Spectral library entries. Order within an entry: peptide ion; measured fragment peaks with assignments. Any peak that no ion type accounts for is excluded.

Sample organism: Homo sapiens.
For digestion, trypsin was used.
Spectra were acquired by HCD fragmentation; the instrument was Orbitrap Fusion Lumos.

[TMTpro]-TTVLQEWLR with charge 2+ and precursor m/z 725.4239
• 159.09|55.80 [imm. W]
• 175.12|89.38 [y1]
• 271.18|23.01 [y2-NH3]
• 305.21|17.77 [intact tag]
• 406.26|22.06 [b1]
• 457.26|16.82 [y3-NH3]
• 474.28|52.56 [y3]
• 507.31|22.54 [b2]
• 606.38|60.42 [b3]
• 716.42|25.48 [prec-H2O^2]
• 719.46|46.76 [b4]
• 844.47|23.50 [y6]
• 847.52|17.80 [b5]
• 943.53|21.09 [y7]
• 976.56|100.00 [b6]
• 1044.58|45.24 [y8]
ID confidence: 99%

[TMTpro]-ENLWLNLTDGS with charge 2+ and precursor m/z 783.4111
• 145.06|6.74 [y2-H2O]
• 159.09|50.44 [imm. W]
• 163.07|4.11 [y2]
• 173.06|2.89 [internal DG]
• 187.14|2.79 [internal LT-CO]
• 189.09|4.38 [internal TD-CO]
• 200.14|11.86 [internal NL-CO]
• 215.14|3.82 [internal LT]
• 217.08|11.68 [internal TD]
• 228.13|22.35 [internal NL]
• 260.09|8.26 [y3-H2O]
• 274.10|4.48 [internal TDG]
• 300.17|3.77 [internal LW]
• 305.21|4.48 [intact tag]
• 311.17|3.91 [internal NLT-H2O]
• 329.18|3.45 [internal NLT]
• 361.14|7.37 [y4-H2O]
• 379.15|4.84 [y4]
• 414.21|3.69 [internal NLW]
• 434.26|8.95 [b1]
• 520.31|2.67 [a2]
• 548.30|26.66 [b2]
• 633.39|13.33 [a3]
• 661.38|100.00 [b3]
• 819.47|12.94 [a4]
• 830.44|3.20 [b4-NH3]
• 847.46|53.66 [b4]
• 960.55|21.01 [b5]
• 1046.60|2.66 [a6]
• 1074.59|15.64 [b6]
ID confidence: 99%